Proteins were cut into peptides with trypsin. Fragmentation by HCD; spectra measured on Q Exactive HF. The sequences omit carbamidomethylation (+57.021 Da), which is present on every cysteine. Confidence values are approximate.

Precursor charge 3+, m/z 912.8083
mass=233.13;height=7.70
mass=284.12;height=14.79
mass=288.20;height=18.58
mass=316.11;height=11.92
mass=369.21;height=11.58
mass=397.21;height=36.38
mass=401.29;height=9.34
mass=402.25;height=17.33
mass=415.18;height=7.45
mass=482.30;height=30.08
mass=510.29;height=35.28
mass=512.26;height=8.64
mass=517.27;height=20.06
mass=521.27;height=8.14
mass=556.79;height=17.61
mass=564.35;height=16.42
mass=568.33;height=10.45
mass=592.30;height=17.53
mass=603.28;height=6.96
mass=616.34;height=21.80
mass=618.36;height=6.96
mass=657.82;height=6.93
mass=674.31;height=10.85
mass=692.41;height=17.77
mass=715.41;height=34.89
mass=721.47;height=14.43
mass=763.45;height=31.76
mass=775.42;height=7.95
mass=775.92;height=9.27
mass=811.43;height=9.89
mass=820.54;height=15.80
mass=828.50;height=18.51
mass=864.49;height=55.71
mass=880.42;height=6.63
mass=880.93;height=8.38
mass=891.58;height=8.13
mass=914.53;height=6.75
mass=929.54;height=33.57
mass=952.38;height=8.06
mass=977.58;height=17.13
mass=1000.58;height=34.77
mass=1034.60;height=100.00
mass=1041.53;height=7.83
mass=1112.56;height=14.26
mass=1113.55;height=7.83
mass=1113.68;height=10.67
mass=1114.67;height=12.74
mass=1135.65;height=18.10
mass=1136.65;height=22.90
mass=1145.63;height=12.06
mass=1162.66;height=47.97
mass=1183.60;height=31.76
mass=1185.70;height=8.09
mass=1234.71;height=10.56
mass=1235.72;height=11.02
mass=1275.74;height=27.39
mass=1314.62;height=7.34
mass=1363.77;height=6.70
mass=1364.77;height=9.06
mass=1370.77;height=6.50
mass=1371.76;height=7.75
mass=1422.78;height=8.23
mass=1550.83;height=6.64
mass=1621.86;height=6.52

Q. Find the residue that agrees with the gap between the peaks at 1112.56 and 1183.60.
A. The step is 71.04; alanine (A) has residue mass 71.04 and matches it.

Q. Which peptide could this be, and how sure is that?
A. LPDAIPFDTAAAMM(ox)LQGLTAQYLIR (prob. 0.98)

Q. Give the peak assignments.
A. PDA internal (284.12), y2 (288.20), a4 (369.21), b4 (397.21), y3 (401.29), a5 (482.30), b5 (510.29), y4 (564.35), PFDTAA internal (603.28), y5 (692.41), y6 (763.45), y7 (864.49), y8 (977.58), y9 (1034.60), b10 (1041.53), b11 (1112.56), y10-NH3 (1145.63), y10 (1162.66), b12 (1183.60), y11 (1275.74), y12 (1422.78)

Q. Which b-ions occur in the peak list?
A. b4, b5, b10, b11 and b12.

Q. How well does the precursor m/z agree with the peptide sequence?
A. The calculated m/z is 912.8082, so the error is +0.2 ppm.